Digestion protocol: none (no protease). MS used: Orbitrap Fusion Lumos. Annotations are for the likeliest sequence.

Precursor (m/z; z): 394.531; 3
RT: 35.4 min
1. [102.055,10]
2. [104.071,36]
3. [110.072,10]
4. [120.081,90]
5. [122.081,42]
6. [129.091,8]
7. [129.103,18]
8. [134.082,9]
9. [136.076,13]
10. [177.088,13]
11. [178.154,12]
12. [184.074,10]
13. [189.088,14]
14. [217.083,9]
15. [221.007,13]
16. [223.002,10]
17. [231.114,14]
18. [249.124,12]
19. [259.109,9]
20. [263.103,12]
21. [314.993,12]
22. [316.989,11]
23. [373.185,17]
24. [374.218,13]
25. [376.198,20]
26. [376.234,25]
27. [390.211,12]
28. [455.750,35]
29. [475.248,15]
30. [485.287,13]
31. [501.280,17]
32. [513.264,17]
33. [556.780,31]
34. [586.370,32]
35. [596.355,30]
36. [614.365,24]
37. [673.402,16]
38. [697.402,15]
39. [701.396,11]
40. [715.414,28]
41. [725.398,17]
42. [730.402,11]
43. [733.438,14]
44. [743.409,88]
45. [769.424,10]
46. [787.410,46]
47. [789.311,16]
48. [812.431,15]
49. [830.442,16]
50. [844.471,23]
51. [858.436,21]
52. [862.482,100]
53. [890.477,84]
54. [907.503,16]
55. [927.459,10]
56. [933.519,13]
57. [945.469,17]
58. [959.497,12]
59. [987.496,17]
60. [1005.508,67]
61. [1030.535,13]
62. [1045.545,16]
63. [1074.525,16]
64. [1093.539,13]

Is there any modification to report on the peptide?
The answer is no.

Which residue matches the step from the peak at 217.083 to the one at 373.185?
Taking the difference yields 156.102, in agreement with arginine (R), residue mass 156.101.

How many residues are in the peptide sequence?
Number of residues: 10.

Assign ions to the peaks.
y2 177.088
b2 217.083
b3 373.185
b4 501.280
b5 614.365
b6 743.409
b7 890.477
b8 1005.508
b5-H2O 596.355
b6-H2O 725.398
b8-H2O 987.496
b9-H2O 1074.525
a2 189.088
a5 586.370
a6 715.414
a7 862.482
imm(E) 102.055
imm(F) 120.081

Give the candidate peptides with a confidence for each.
{"SERKIEFDSA": 0.99}

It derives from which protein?
Dolichyl-diphosphooligosaccharide--protein glycosyltransferase subunit 2 (RPN2, P04844), residues 466 to 475.

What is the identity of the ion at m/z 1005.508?
m/z 1005.508 is identified as b8, representing the first 8 residues (SERKIEFD), charge 1+.

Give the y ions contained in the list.
y2.

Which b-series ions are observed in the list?
b2, b3, b4, b5, b6, b7 and b8.